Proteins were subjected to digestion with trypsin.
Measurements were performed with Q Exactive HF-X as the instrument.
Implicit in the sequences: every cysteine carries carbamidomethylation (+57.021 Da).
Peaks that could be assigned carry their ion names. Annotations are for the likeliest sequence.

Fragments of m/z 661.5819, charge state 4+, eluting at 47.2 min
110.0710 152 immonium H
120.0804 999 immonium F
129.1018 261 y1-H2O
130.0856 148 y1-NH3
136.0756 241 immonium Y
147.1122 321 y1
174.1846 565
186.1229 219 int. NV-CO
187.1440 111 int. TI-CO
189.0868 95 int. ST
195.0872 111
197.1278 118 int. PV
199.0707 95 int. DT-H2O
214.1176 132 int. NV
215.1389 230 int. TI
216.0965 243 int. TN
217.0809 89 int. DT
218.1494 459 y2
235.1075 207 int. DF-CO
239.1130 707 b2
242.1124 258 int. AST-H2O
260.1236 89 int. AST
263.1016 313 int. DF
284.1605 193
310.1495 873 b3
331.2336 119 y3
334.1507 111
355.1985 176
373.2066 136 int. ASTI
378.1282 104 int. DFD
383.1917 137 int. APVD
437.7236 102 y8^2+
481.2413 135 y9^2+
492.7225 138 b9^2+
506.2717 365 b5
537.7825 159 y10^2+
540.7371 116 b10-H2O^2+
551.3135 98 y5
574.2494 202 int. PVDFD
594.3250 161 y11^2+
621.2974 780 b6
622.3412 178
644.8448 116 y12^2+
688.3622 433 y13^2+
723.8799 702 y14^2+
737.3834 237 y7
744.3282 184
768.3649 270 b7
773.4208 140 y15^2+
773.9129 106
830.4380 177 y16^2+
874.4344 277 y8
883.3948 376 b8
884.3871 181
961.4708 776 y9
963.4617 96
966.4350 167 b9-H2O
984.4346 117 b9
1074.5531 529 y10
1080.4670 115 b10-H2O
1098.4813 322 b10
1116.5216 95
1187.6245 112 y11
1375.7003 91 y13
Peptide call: THAPVDFDTNVASTIISHDAGYIAK (prob. 0.99)
Modifications: none
Error: +0.3 ppm
Precursor neutral mass: 2642.298 Da
Order not fixed by the main ion series: T1-H2, P4-V5, D19-A20, G21-Y22